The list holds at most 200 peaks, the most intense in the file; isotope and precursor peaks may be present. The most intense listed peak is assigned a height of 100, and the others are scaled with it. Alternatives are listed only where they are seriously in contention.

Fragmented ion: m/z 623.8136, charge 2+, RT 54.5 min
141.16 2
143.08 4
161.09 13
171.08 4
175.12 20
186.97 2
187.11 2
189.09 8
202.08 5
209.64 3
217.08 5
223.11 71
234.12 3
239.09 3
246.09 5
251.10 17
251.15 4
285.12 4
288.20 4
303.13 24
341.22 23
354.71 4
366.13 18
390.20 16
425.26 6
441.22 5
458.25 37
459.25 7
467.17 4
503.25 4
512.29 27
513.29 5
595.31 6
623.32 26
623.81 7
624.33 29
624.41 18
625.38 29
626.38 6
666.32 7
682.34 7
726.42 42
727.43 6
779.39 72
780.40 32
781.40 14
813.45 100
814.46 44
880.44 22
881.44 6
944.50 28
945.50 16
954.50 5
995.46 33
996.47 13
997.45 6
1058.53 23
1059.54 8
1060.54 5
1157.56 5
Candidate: TSNMSTLSHLR 0.99
Mods: none | Chemical formula: C50H87N17O18S | Calculated mass: 1245.6136 Da | Matched intensity: 42% | Cleavages seen: 8 of 10 | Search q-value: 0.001 | Precursor neutral mass: 1245.613 Da | Order not shown by the fragments: T1-S2, T6-L7
Annotated peaks: 161.09 = a2 | 171.08 = b2-H2O | 175.12 = y1 | 189.09 = b2 | 202.08 = SN internal | 246.09 = NM internal | 251.15 = HL internal | 285.12 = b3-H2O | 288.20 = y2 | 303.13 = b3 | 354.71 = y6-H2O 2+ | 425.26 = y3 | 512.29 = y4 | 513.29 = y4 iso1 | 623.81 = precursor 2+ | 726.42 = y6 | 727.43 = y6 iso1 | 813.45 = y7 | 814.46 = y7 iso1 | 944.50 = y8 | 945.50 = y8 iso1 | 1058.53 = y9 | 1059.54 = y9 iso1 | 1060.54 = y9 iso2

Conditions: The sample: organism: Methanomassiliicoccus luminyensis; strain: DSM 25720; material: cells; extract: whole cell extract; time: 10 days growth. Digestion was done with trypsin. MS instrument: Q Exactive | fragmentation: HCD.